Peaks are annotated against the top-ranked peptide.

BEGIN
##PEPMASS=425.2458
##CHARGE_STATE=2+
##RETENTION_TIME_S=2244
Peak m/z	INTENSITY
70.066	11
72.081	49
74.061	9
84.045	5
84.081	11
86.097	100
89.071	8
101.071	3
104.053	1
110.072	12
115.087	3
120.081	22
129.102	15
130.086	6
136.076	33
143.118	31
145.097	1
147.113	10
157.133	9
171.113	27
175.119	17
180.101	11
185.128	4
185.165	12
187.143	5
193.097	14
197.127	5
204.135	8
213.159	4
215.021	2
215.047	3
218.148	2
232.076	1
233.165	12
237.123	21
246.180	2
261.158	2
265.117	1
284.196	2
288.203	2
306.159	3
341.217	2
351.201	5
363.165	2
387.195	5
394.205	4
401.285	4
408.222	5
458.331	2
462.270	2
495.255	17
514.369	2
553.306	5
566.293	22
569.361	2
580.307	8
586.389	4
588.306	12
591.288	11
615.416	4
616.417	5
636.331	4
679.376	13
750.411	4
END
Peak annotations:
72.081 → Imm-V
84.081 → Imm-K-NH3
86.097 → Imm-L/I
120.081 → Imm-F
129.102 → y1-H2O
130.086 → y1-NH3
143.118 → a2
147.113 → y1
157.133 → int AI-CO
171.113 → b2
185.128 → int AI
204.135 → y2
284.196 → b3
351.201 → y3
363.165 → int ASGF
408.222 → y4
495.255 → y5
566.293 → y6
679.376 → y7
750.411 → y8
Rank 1: VAIASGFGK
ID confidence: very strong, 99%
Alternative assignments: n/a
Modifications: none
Chemical formula: C39H64N10O11
Monoisotopic mass: 848.4756 Da
Precursor error: +1.7 ppm
Backbone bonds with an ion: 8 of 8

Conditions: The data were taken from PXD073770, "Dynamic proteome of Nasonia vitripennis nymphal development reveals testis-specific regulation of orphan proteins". The sample material stems from Nasonia vitripennis. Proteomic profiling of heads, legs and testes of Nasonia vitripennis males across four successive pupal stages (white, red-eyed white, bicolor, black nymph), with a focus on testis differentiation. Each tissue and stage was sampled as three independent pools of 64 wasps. The proteins underwent trypsin digestion. Measurements were performed with Q Exactive HF as the instrument.